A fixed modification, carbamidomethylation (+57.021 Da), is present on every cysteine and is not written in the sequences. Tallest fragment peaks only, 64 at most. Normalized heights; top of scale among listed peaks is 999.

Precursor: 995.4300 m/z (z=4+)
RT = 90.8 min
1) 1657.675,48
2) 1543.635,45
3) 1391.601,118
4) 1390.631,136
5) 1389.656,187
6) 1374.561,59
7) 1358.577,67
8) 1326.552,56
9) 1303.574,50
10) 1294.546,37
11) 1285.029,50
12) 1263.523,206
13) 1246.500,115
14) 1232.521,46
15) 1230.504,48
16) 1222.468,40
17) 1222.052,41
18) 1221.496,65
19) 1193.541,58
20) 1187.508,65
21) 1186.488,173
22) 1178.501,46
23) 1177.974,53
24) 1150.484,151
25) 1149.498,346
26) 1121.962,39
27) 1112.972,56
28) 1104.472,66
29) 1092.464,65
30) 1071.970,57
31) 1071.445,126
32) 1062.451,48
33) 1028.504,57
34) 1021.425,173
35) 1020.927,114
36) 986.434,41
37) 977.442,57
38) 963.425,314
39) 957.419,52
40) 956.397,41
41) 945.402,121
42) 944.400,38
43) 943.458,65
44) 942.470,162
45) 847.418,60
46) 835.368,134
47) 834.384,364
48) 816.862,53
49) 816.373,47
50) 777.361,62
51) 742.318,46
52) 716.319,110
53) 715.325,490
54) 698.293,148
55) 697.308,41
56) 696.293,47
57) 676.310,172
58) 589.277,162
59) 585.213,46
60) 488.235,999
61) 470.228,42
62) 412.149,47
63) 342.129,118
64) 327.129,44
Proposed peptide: KDDENIPMETEETHLEETTESQQNGEEGTSTPEDK with an M+1 precursor
Chance of being right: 0.80
Next best: KDDENIPMETEETHLEETTESQ[+0.9840]QNGEEGTSTPEDK (0.10)
From protein: SWI/SNF-related matrix-associated actin-dependent regulator of chromatin subfamily E member 1 (SMARCE1, Q969G3)
Organism: Homo sapiens
Measured neutral mass: 3977.691 Da (M+1 peak)
Fragment annotation for the first candidate: 342.129 is b3-NH3 | 470.228 is y4-H2O | 488.235 is y4 | 585.213 is b5-NH3 | 589.277 is y5 | 676.310 is y6 | 696.293 is y13++ | 697.308 is b6-H2O | 698.293 is b6-NH3 | 715.325 is b6 | 777.361 is y7 | 816.373 is y8-H2O | 834.384 is y8 | 835.368 is b14++ | 945.402 is y9-H2O | 963.425 is y9 | 1020.927 is b17++ | 1021.425 is b17++ isotope | 1062.451 is b18-H2O++ | 1071.445 is b18++ | 1092.464 is y10 | 1112.972 is b19-H2O++ | 1149.498 is y11 | 1177.974 is b20-NH3++ | 1186.488 is b20++ | 1221.496 is b21-NH3++ | 1246.500 is y12-NH3 | 1263.523 is y12 | 1285.029 is b22-H2O++ | 1374.561 is y13-NH3 | 1391.601 is y13

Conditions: Derived from Homo sapiens. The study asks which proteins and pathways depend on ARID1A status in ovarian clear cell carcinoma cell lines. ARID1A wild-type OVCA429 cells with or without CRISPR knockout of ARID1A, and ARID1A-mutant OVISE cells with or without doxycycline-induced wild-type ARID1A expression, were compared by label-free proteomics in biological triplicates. Experimental condition: strain: OVISE; material: cultured cells; genotype: ARID1A mutant with tet-inducible wild-type ARID1A; treatment: doxycycline (ARID1A induction); dose: 1 µg/ml; time: 96 h; medium: RPMI 1640 with 10% fetal calf serum. Protease for the digest: trypsin. MS/MS fragmentation: HCD.